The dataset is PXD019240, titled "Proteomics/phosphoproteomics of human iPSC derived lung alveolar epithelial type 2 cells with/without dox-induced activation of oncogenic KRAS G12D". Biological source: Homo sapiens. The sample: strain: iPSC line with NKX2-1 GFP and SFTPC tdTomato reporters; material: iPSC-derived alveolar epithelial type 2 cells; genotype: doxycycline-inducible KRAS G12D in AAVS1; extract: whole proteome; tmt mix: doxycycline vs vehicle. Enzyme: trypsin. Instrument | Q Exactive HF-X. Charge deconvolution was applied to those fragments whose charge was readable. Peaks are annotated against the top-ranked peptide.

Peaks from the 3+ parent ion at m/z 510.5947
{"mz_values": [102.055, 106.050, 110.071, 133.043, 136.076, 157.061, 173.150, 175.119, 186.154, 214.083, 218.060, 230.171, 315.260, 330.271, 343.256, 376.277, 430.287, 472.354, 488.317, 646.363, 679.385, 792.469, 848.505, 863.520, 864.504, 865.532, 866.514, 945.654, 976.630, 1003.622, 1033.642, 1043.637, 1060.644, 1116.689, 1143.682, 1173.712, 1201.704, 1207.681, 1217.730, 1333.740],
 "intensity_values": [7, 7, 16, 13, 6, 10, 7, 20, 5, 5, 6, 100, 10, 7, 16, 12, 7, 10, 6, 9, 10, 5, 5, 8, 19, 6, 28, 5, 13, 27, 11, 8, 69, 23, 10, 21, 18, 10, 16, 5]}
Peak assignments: 102.055 [Imm-E], 106.050 [y(1)], 133.043 [Imm-C(cam)], 230.171 [tag ion], 315.260 [a(1)], 343.256 [b(1)], 430.287 [b(2)], 646.363 [b(4)], 1003.622 [b(5)], 1060.644 [b(6)], 1143.682 [b(7)-CH4SO], 1207.681 [b(7)]
Putative IDs:
1) (+229.16)-LSSEK(+229.16)GM(+15.99)GC(+57.02)S - near certain
Precursor mass error: -0.5 ppm
Backbone bonds with an ion: 7 of 9
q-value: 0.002
Taxon: Homo sapiens